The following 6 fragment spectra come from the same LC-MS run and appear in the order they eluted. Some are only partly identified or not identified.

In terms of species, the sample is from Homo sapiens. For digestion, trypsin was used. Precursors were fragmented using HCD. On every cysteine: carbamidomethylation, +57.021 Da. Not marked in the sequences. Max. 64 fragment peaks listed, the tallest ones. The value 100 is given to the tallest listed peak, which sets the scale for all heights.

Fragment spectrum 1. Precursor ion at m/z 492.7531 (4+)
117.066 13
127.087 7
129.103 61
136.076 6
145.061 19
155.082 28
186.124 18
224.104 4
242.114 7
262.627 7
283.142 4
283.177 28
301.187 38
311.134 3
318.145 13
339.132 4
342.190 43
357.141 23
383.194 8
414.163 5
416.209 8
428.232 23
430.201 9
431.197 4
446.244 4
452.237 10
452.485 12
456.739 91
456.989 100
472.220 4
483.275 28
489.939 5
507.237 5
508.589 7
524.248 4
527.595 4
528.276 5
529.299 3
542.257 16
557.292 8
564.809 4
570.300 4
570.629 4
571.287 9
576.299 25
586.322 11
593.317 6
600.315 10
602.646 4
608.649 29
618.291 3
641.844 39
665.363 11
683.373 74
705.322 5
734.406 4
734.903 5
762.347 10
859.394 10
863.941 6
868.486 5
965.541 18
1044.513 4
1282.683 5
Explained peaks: 117.07 [a(2)]; 127.09 [internal PG-CO]; 129.10 [y(1)-H2O]; 136.08 [imm(Y)]; 145.06 [b(2)]; 155.08 [internal PG]; 186.12 [internal GK]; 224.10 [b(3)-H2O]; 242.11 [b(3)]; 283.18 [y(3)-H2O]; 301.19 [y(3)]; 318.15 [internal PGY]; 342.19 [y(7)^2]; 357.14 [internal PGSD]; 383.19 [internal PGLD]; 414.16 [internal PGSDG]; 428.23 [y(13)^3]; 446.24 [internal KPGY]; 456.74 [y(19)^4]; 456.99 [y(19)^4 isotope]; 472.22 [internal PGYPG]; 483.28 [y(10)^2]; 489.94 [y(15)^3]; 528.28 [y(16)^3]; 529.30 [y(5)]; 542.26 [internal PGSDGK]; 557.29 [y(17)^3]; 564.81 [y(11)^2]; 576.30 [y(18)^3]; 586.32 [y(6)]; 593.32 [y(12)^2]; 600.32 [internal PGYPGK]; 608.65 [y(19)^3]; 641.84 [y(13)^2]; 665.36 [y(7)-H2O]; 683.37 [y(7)]; 734.41 [y(15)^2]; 734.90 [y(15)^2 isotope]; 863.94 [y(18)^2]; 868.49 [y(9)]; 965.54 [y(10)]; 1282.68 [y(13)]
Ranked matches: {"GSPGSDGKPGYPGKPGLDGPK": "confident"}

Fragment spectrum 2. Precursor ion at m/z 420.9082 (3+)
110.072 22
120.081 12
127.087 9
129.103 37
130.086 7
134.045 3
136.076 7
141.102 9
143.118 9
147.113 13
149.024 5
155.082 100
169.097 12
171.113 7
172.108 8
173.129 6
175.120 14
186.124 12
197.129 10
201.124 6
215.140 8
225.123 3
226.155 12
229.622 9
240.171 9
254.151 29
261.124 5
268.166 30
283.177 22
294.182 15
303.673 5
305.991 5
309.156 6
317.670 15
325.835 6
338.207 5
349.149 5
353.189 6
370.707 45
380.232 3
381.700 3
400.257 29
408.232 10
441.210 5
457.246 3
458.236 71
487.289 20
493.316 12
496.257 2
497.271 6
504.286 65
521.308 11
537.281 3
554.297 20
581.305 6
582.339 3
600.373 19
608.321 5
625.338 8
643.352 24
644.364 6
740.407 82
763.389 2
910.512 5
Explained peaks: 127.09 [a(2)]; 143.12 [internal GL-CO]; 155.08 [b(2)]; 171.11 [internal GL]; 175.12 [y(1)]; 186.12 [internal GK]; 197.13 [internal VP]; 226.16 [a(3)]; 229.62 [y(4)^2]; 254.15 [b(3)]; 268.17 [internal PGL]; 283.18 [internal PGK]; 370.71 [y(7)^2]; 380.23 [internal PGKP]; 441.21 [y(4)-NH3]; 458.24 [y(4)]; 493.32 [a(6)]; 504.29 [y(10)^2]; 521.31 [b(6)]; 625.34 [y(6)-H2O]; 643.35 [y(6)]; 740.41 [y(7)]; 910.51 [y(9)]
Ranked matches: {"PGVPGLPGKPGER": "confident"}

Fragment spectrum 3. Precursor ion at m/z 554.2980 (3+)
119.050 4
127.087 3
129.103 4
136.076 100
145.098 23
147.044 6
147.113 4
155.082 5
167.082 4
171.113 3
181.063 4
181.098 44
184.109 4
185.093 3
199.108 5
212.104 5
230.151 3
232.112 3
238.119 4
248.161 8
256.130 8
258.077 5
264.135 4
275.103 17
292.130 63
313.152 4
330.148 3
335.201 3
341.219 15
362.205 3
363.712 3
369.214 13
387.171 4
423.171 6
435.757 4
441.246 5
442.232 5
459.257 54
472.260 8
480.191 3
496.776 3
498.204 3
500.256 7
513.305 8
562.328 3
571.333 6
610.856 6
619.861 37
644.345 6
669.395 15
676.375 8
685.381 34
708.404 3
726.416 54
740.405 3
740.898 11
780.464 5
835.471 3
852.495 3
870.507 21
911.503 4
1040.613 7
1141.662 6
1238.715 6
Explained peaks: 129.10 [y(1)-H2O]; 136.08 [imm(Y)]; 147.11 [y(1)]; 171.11 [internal GI]; 181.10 [internal PT-H2O]; 184.11 [internal PN-CO]; 199.11 [internal PT]; 212.10 [internal PN]; 230.15 [y(2)-H2O]; 238.12 [internal PTG-H2O]; 248.16 [y(2)]; 256.13 [internal PTG]; 264.14 [a(2)]; 275.10 [b(2)-NH3]; 292.13 [b(2)]; 313.15 [internal PNT]; 330.15 [internal MPT]; 362.21 [y(3)]; 369.21 [internal PTGI]; 387.17 [internal MPTG]; 423.17 [b(3)]; 435.76 [y(8)^2]; 441.25 [y(4)-H2O]; 442.23 [y(4)-NH3]; 459.26 [y(4)]; 562.33 [y(11)-H2O^2]; 571.33 [y(11)^2]; 610.86 [y(12)-H2O^2]; 619.86 [y(12)^2]; 676.38 [y(13)-H2O^2]; 740.41 [y(14)-H2O^2]; 740.90 [y(14)-NH3^2]; 852.50 [y(8)-H2O]; 870.51 [y(8)]; 1040.61 [y(10)]; 1141.66 [y(11)]; 1238.72 [y(12)]
Ranked matches: {"YQMPTGIKGP[Oxidation]LPNTK": "leaning", "YQMP[Oxidation]TGIKGPLPNTK": "doubtful"}
Same sequence; the site is what is uncertain.

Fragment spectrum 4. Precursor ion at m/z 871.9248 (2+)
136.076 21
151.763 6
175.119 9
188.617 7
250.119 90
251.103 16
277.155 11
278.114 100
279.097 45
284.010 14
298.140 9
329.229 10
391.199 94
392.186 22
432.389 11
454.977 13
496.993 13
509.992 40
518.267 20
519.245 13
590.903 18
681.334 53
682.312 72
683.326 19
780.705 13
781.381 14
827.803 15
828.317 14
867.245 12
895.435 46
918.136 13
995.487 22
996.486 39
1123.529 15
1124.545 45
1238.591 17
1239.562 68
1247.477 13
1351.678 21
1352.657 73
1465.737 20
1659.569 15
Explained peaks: 136.08 [imm(Y)]; 175.12 [y(1)]; 250.12 [a(2)]; 277.16 [internal YI]; 278.11 [b(2)]; 391.20 [b(3)]; 519.25 [y(5)]; 682.31 [y(6)]; 781.38 [y(7)]; 895.44 [y(8)]; 996.49 [y(9)]; 1124.55 [y(10)]; 1239.56 [y(11)]; 1352.66 [y(12)]; 1465.74 [y(13)]
Ranked matches: {"NYILDQTNVYGSAQ[Deamidated]R": "leaning", "NYILDQTN[Deamidated]VYGSAQR": "doubtful"}
Same sequence; the site is what is uncertain.

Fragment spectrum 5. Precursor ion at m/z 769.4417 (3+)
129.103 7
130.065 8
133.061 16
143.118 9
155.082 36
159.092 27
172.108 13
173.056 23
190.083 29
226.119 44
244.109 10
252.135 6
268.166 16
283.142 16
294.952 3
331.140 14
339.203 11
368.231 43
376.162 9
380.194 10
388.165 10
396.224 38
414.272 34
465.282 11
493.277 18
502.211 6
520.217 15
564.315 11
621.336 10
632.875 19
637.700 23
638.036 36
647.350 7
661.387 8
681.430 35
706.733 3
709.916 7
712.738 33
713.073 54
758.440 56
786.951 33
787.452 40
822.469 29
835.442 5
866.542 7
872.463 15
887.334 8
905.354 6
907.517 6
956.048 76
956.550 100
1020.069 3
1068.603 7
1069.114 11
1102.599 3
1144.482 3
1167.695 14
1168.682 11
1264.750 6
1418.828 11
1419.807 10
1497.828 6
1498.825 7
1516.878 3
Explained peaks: 129.10 [y(1)-H2O]; 143.12 [a(2)]; 226.12 [internal PGA]; 252.14 [internal GPP]; 268.17 [b(3)]; 283.14 [internal GAPG]; 339.20 [internal LPGA]; 368.23 [a(5)]; 380.19 [internal PGAPG]; 396.22 [b(5)]; 414.27 [y(4)]; 465.28 [a(6)]; 493.28 [b(6)]; 632.88 [y(13)^2]; 661.39 [y(14)^2]; 681.43 [y(7)]; 709.92 [y(15)^2]; 712.74 [y(24)^3]; 713.07 [y(24)^3 isotope]; 758.44 [y(16)^2]; 786.95 [y(17)^2]; 787.45 [y(17)^2 isotope]; 822.47 [y(18)^2]; 866.54 [y(9)]; 907.52 [y(20)^2]; 956.05 [y(21)^2]; 956.55 [y(21)^2 isotope]; 1020.07 [y(23)^2]; 1068.60 [y(24)^2]; 1069.11 [y(24)^2 isotope]; 1167.70 [y(12)]; 1264.75 [y(13)]; 1418.83 [y(15)]
Ranked matches: {"GLPGAPGIAGPPGPPGFGKPGLPGLK": "confident"}

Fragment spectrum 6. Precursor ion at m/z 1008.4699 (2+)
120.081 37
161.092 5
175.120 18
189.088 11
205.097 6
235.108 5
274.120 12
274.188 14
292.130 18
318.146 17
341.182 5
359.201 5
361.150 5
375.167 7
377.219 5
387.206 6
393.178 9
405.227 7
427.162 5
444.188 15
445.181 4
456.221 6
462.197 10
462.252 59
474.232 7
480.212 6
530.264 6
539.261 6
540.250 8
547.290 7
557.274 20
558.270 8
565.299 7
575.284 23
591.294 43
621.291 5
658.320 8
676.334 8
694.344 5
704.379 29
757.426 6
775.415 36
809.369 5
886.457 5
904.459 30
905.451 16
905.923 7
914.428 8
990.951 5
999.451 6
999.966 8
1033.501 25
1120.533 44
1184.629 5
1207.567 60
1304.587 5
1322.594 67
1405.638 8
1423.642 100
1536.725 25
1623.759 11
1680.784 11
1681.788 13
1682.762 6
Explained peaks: 120.08 [imm(F)]; 161.09 [a(2)]; 175.12 [y(1)]; 189.09 [b(2)]; 205.10 [internal FG]; 235.11 [internal SF]; 274.12 [internal SFG-H2O]; 274.19 [y(2)]; 292.13 [internal SFG]; 318.15 [b(3)-H2O]; 375.17 [b(4)-H2O]; 393.18 [b(4)]; 405.23 [y(3)]; 462.20 [b(5)-H2O]; 462.25 [y(4)]; 480.21 [b(5)]; 575.28 [b(6)-H2O]; 591.29 [y(5)]; 676.33 [b(7)-H2O]; 694.34 [b(7)]; 704.38 [y(6)]; 775.42 [y(7)]; 809.37 [b(8)]; 886.46 [y(8)-H2O]; 904.46 [y(8)]; 905.92 [y(17)-NH3^2]; 914.43 [y(17)^2]; 1033.50 [y(9)]; 1120.53 [y(10)]; 1207.57 [y(11)]; 1304.59 [y(12)-H2O]; 1322.59 [y(12)]; 1405.64 [y(13)-H2O]; 1423.64 [y(13)]; 1536.73 [y(14)]; 1623.76 [y(15)]; 1680.78 [y(16)]; 1681.79 [y(16) isotope]
Ranked matches: {"TSFGSLTDSSEEALEGMVR": "confident"}